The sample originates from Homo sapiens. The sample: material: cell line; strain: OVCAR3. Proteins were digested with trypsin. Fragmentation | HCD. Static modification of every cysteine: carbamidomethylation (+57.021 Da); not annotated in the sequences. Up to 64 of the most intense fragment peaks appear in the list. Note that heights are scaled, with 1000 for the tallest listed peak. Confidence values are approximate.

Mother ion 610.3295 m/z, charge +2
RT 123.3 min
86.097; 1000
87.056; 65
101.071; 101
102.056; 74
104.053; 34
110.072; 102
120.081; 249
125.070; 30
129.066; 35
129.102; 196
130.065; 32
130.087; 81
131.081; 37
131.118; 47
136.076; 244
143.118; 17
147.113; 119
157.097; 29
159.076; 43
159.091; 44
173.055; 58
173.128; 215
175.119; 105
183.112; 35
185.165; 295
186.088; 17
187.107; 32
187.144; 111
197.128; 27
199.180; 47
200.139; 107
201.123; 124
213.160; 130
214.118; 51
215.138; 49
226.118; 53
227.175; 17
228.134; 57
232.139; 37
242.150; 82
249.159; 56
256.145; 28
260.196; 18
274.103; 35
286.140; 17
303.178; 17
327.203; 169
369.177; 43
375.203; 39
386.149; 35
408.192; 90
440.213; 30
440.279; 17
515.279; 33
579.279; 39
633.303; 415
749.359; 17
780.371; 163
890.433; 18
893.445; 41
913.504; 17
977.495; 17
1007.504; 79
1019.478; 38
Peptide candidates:
#1 IVNLFPQCTK (firm, 99%)
Mods: only the fixed ones; Elemental formula: C55H90N14O15S; Calculated monoisotopic mass: 1218.6431 Da; Error: +1.1 ppm; From protein: Secernin-3 (SCRN3, Q0VDG4); Location: 399-408; Order taken from the database: I1-V2, P6-Q7, C8-T9
Assignments:
* 86.097 = L/I immonium
* 87.056 = N immonium
* 101.071 = Q immonium
* 120.081 = F immonium
* 129.102 = y1-H2O
* 130.087 = y1-NH3
* 147.113 = y1
* 185.165 = a2
* 200.139 = int NL-CO
* 213.160 = b2
* 214.118 = int VN
* 226.118 = int PQ
* 228.134 = int NL
* 327.203 = b3
* 375.203 = int NLF
* 386.149 = int PQC
* 408.192 = y3
* 633.303 = y5
* 780.371 = y6
* 1007.504 = y8